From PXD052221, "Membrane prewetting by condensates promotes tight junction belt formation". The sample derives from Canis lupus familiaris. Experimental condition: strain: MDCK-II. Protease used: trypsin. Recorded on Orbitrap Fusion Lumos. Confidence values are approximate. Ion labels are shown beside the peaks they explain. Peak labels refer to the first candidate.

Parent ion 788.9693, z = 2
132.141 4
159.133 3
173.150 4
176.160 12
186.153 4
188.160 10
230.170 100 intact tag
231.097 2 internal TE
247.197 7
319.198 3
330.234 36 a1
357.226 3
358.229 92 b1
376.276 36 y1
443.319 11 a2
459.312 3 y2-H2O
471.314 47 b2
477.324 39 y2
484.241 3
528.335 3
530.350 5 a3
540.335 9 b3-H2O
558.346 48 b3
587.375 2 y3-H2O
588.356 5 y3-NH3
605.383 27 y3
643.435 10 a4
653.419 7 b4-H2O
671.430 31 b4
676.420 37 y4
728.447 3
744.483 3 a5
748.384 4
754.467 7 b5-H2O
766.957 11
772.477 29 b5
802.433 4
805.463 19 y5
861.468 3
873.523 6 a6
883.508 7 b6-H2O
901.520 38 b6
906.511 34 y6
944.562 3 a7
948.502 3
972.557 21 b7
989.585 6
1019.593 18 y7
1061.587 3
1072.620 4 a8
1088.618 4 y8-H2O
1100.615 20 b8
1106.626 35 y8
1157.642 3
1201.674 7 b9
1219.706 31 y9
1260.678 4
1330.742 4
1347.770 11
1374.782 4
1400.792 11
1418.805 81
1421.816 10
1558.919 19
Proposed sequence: [TMT6plex]-QLSLTEAQTK[TMT6plex]
Assignment confidence: secure, 99%
Formula: C63[13C]8H123N15[15N]2O22
Mass error: +0.2 ppm
Bond coverage: 9 of 9
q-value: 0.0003
Source protein: Ribosome-binding protein 1 (RRBP1, Q28298)
Location: 1184-1193
Organism: Canis lupus